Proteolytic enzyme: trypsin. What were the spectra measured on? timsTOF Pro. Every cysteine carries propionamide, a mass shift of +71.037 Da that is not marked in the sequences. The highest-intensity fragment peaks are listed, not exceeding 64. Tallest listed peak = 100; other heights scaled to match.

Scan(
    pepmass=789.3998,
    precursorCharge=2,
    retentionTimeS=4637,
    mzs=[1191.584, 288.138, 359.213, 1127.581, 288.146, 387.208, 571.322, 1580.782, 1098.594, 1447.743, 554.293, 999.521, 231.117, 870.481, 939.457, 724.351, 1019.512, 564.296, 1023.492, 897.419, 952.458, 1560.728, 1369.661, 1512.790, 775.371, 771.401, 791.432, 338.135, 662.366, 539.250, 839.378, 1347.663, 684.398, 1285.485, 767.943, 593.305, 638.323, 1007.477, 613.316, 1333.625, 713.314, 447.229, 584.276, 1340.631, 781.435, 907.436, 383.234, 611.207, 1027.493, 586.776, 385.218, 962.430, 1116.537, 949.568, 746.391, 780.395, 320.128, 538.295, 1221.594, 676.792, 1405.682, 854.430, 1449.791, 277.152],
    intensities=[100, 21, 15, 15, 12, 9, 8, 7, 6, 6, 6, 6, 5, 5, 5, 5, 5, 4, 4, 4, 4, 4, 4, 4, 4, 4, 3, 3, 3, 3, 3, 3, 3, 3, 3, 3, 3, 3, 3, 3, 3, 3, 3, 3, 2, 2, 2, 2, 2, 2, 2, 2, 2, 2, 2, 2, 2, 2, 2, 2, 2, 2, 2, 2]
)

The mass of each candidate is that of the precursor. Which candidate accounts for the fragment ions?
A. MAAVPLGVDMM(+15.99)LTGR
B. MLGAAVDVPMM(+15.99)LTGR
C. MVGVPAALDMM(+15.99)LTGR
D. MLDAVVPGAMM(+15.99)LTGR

Best fit: C
Matched b and y fragment ions: 4 for A, 3 for B, 11 for C and 3 for D.

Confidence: probable
Close rivals: MVGVPAALDM(+15.99)MLTGR	outside chance
Fragment matches under the best match: 593.305 y5+, 724.351 y6+, 839.378 y7+, 952.458 y8+, 1023.492 y9+, 1191.584 y11+, 1347.663 y13+, 231.117 b2+, 288.138 b3+, 387.208 b4+, 854.430 b9+, 775.371 y7-CH4SO+, 539.250 y10-NH3++, 1127.581 y11-CH4SO+, 359.213 a4+, 780.395 prec-H2O++